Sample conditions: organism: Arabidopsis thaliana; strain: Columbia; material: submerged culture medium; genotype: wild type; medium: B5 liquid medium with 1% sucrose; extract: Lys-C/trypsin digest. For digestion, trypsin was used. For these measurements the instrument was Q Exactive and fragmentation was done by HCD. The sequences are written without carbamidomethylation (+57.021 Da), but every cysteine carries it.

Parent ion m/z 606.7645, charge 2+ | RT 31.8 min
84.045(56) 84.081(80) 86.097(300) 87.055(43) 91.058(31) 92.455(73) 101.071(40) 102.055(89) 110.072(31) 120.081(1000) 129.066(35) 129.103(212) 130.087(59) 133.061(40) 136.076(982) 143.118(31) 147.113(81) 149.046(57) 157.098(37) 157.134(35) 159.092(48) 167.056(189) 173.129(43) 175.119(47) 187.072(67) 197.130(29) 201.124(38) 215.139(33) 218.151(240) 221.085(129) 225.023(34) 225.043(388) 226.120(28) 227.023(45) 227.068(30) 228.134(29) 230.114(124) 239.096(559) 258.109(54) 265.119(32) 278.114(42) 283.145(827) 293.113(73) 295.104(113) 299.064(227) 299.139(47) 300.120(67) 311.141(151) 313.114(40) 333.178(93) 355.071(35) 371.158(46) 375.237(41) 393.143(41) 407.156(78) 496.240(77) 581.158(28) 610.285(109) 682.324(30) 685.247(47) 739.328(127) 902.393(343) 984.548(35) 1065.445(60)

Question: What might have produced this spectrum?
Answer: FYYENYDAK 99%

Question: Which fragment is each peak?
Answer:
y1 +K: 147.11
y2 +A: 218.15
y3 +D: 333.18
y4 +Y: 496.24
y5 +N: 610.29
y6 +E: 739.33
y7 +Y: 902.39
b2 +FY: 311.14
y1-H2O: 129.10
y1-NH3: 130.09
y2-NH3: 201.12
a2: 283.15
DA internal: 187.07
YE-CO internal: 265.12
NY internal: 278.11
YE internal: 293.11
NYD internal: 393.14
YEN internal: 407.16
immonium E-H2O: 84.05
immonium K-NH3: 84.08
immonium N: 87.06
immonium E: 102.06
immonium F: 120.08
immonium Y: 136.08

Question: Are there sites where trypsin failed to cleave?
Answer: Missed cleavages: none.

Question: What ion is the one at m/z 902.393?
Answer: Ion: y7. m/z: 902.393. Corresponds to the last 7 residues (YENYDAK), charge 1+.

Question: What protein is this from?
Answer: Malectin-like domain-containing protein (At3g46280, A0A654FD87, Arabidopsis thaliana), residues 97 to 105 (other genes whose proteins hold it: 4).